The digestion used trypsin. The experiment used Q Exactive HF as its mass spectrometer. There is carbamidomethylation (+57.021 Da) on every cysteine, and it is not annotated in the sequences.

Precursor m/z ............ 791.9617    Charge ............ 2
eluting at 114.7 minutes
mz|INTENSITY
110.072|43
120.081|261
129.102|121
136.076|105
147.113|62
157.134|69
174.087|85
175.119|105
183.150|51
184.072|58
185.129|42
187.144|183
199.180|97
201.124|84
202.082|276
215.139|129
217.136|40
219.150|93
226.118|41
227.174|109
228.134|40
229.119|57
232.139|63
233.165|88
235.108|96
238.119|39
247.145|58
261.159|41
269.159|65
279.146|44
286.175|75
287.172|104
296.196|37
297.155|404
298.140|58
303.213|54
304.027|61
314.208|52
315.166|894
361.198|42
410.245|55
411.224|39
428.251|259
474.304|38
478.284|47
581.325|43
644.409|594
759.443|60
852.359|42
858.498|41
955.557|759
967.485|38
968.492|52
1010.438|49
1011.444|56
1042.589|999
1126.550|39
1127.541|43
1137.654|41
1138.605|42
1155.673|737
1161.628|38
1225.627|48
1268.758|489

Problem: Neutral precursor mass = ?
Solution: First m/z − 1.00728, then × 2: 1581.909 Da.

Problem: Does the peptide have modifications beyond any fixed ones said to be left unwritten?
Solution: No modifications to list.

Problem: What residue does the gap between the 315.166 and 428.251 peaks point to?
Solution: Spacing 113.085 -> leucine or isoleucine (L/I), residue mass 113.084.

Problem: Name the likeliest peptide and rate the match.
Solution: NSIIISPVDGIVLSR
Reliability: confident, 99%

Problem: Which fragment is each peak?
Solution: y1 = 175.119, y4 = 474.304, y6 = 644.409, y7 = 759.443, y8 = 858.498, y9 = 955.557, y9 2+ = 478.284, y10 = 1042.589, y11 = 1155.673, y12 = 1268.758, b2 = 202.082, b3 = 315.166, b4 = 428.251, y11-H2O = 1137.654, b2-H2O = 184.072, b3-H2O = 297.155, b3-NH3 = 298.140, b4-NH3 = 411.224, a2 = 174.087, a3 = 287.172, int II-CO = 199.180, int SI = 201.124, int II = 227.174, int SII-H2O = 296.196, int SII = 314.208

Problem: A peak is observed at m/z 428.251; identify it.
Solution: Peak m/z 428.251 -> b4: the first 4 residues (NSII), charge 1+.

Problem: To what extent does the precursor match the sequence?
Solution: Expected m/z 791.9618; deviation -0.1 ppm.

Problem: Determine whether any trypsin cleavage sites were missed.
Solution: No missed cleavages.

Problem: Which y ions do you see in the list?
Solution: y1, y4, y6, y7, y8, y9, y10, y11 and y12.